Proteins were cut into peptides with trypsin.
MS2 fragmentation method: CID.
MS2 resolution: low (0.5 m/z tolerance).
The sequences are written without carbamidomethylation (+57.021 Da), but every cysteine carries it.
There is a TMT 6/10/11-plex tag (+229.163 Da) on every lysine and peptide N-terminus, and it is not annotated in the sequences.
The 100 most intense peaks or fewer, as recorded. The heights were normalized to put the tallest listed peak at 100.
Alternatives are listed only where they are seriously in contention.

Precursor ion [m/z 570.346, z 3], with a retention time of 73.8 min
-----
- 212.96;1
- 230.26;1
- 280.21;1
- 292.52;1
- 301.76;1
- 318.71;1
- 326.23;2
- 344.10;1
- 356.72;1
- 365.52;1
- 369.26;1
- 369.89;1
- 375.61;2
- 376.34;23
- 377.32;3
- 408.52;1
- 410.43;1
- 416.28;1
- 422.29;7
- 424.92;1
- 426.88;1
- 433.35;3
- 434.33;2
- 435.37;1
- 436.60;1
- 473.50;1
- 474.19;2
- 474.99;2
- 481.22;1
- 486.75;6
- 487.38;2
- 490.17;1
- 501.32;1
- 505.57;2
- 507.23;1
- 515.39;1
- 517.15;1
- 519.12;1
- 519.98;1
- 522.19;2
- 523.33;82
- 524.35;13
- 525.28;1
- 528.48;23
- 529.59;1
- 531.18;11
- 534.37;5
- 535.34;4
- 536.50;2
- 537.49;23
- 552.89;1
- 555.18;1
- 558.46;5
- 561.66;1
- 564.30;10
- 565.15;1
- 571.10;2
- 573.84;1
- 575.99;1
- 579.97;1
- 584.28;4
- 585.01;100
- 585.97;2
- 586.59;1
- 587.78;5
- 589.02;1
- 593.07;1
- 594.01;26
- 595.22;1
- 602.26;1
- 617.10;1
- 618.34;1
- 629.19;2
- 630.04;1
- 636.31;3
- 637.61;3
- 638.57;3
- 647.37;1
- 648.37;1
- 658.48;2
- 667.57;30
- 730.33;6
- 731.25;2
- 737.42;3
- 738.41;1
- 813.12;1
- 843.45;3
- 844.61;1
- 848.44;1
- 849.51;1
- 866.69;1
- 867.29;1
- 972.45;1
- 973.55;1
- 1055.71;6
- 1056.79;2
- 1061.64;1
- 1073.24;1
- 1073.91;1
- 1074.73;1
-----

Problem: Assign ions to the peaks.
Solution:
376.34	y1
377.32	y1 M+1
422.29	b6^2
486.75	b7^2
523.33	y2
524.35	y2 M+1
528.48	b8-H2O^2
537.49	b8^2
564.30	p-H2O^3
584.28	b4-H2O
585.01	b9-H2O^2
594.01	b9^2
636.31	y3
667.57	b10^2
730.33	b5
731.25	b5 M+1
737.42	y4
738.41	y4 M+1
843.45	b6
844.61	b6 M+1

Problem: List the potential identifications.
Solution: TGLTQIETLFK (prob. 99%)